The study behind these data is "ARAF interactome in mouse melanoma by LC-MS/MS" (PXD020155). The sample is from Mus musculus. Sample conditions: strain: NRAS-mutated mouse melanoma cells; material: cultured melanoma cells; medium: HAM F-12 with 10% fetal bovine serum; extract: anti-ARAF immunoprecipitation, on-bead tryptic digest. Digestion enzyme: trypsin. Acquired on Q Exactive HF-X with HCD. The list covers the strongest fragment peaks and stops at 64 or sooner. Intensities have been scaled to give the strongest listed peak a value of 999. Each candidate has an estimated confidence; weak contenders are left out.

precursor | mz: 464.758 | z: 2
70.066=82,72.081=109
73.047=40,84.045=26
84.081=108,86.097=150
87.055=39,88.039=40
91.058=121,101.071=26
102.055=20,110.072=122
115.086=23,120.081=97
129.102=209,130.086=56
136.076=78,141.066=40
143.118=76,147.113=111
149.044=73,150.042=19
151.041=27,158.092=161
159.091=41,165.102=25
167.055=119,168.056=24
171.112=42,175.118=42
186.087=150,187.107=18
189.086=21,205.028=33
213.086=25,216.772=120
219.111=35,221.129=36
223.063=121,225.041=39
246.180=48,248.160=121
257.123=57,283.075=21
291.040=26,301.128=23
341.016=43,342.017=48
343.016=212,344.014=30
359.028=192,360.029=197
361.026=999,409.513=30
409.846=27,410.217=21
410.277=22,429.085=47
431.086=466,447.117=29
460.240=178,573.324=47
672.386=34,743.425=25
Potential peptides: {"NAAVLPDTK": 0.99}
Calculated mass: 927.5025 Da
Bond coverage: 6 of 8
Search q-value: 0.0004
Annotation:
129.102  y1-H2O
460.240  y4
158.092  a2
86.097  imm(L/I)
186.087  b2
248.160  y2
147.113  y1
72.081  imm(V)
84.081  imm(K-NH3)
70.066  imm(P)
257.123  b3
130.086  y1-NH3
573.324  y5
88.039  imm(D)
87.055  a1
672.386  y6
743.425  y7